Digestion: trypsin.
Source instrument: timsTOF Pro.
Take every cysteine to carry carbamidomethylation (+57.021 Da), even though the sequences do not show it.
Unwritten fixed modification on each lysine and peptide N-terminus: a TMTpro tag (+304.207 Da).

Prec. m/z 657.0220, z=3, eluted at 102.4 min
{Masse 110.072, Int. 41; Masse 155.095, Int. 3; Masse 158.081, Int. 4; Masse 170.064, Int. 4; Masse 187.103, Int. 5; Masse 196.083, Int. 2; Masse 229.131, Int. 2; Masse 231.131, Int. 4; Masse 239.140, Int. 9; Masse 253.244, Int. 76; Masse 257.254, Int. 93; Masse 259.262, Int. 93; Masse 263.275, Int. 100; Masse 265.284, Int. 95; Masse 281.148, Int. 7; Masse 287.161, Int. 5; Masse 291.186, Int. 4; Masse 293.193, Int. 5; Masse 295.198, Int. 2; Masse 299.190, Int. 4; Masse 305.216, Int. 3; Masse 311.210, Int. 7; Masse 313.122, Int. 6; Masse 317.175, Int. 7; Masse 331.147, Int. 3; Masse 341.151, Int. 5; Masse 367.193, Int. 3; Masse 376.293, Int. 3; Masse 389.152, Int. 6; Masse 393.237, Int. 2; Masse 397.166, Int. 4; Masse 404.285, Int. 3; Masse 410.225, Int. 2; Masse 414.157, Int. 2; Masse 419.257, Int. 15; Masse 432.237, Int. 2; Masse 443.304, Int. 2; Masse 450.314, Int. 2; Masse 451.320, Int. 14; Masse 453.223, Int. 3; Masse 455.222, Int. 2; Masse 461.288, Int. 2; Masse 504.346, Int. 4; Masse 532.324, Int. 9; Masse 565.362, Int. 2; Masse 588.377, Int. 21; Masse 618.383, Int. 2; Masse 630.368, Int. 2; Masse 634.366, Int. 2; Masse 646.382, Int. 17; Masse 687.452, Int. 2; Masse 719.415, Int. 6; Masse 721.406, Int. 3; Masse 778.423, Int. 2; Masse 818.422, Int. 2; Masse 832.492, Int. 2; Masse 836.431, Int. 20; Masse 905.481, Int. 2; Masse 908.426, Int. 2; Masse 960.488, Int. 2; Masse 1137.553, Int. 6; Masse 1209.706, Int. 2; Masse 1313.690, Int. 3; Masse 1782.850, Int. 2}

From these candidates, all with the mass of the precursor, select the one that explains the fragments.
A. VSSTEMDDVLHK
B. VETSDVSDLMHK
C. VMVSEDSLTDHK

B

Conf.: 99%
Explained peaks: 110.072: imm H | 588.377: y2 | 836.431: b5 | 451.320: y1 | 719.415: y3 | 1137.553: b8 | 404.285: b1 | 376.293: a1 | 305.216: cleaved tag | 721.406: b4 | 634.366: b3 | 832.492: y4 | 818.422: b5-H2O